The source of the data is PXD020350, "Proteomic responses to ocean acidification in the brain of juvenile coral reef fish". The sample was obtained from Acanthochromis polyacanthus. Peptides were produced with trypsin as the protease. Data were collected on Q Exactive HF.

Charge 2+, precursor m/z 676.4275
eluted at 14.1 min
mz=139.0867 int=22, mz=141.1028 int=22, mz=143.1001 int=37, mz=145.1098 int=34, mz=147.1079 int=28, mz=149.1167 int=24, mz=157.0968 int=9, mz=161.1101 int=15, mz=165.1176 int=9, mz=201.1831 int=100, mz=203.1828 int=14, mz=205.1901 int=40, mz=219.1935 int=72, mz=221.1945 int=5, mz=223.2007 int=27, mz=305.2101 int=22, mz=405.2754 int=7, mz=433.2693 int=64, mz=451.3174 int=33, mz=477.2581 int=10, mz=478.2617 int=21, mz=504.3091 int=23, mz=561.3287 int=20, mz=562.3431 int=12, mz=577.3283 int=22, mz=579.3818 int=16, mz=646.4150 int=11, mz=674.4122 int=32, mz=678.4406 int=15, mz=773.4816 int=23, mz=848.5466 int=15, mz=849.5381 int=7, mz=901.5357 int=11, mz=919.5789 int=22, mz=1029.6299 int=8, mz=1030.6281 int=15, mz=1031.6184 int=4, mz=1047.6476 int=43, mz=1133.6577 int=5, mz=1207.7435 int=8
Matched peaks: 451.3174 y1 +K(itraq8); 579.3818 y2 +Q; 678.4406 y3 +V; 848.5466 y5 +GL; 919.5789 y6 +A; 433.2693 b1 +(itraq8)-Q; 504.3091 b2 +A; 561.3287 b3 +G; 674.4122 b4 +L; 773.4816 b5 +V; 901.5357 b6 +Q; 562.3431 y2-NH3; 405.2754 a1; 646.4150 a4; 305.2101 cleaved tag
Possible sequences:
1) (itraq8)-QAGLVQK(itraq8) (confidence 99%)
PTMs: an iTRAQ 8-plex tag on the N-terminus and an iTRAQ 8-plex tag on K7
Bond coverage: 6 of 6
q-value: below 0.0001
Order not shown by the fragments: none